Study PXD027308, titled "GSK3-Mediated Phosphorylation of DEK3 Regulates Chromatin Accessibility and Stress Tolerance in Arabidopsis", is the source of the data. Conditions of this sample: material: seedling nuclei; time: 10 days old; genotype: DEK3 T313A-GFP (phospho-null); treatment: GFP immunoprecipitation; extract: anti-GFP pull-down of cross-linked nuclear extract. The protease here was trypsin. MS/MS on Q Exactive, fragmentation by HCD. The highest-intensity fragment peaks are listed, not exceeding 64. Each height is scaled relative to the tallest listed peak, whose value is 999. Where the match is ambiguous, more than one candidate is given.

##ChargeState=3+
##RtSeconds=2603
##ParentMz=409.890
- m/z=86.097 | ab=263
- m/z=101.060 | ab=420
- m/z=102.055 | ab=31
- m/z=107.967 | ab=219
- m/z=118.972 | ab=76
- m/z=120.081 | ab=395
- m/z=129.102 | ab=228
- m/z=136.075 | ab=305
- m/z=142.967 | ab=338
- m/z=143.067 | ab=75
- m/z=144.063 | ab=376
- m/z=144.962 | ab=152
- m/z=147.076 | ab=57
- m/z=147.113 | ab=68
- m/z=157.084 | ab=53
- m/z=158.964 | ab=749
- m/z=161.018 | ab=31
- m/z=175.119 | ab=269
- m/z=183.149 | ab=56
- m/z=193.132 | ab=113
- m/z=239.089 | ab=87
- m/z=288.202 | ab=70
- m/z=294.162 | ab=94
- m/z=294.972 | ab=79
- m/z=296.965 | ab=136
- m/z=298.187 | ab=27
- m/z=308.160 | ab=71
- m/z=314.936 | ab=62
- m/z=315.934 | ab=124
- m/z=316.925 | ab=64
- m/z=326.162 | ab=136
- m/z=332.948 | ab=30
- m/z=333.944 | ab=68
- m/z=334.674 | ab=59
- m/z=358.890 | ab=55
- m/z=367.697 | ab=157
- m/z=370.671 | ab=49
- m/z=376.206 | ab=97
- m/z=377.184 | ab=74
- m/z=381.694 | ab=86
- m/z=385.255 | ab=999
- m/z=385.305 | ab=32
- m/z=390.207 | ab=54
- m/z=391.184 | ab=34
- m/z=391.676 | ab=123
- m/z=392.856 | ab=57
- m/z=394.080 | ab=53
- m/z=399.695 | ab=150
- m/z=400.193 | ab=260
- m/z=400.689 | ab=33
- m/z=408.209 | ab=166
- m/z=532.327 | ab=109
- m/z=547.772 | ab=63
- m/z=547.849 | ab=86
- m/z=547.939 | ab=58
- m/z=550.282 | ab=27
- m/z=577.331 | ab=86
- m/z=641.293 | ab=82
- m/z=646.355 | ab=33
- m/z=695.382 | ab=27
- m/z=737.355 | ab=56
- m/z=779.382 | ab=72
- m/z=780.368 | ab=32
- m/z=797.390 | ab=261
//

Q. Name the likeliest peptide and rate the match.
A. {"KKEM[+15.9949]YFPIR": "99%"}

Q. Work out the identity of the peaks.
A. 86.097: immonium L/I | 102.055: immonium E | 120.081: immonium F | 129.102: b2++ | 136.075: immonium Y | 175.119: y1 | 193.132: y3++ | 288.202: y2 | 385.255: y3 | 532.327: y4 | 550.282: y8++ | 695.382: y5

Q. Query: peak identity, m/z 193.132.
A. The signal at m/z 193.132 corresponds to y3++, namely the last 3 residues (PIR), charge 2+.

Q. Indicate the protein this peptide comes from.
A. Large ribosomal subunit protein uL29z (RPL35A, Q9SF53), residues 109 to 117 (shared; other genes: 1).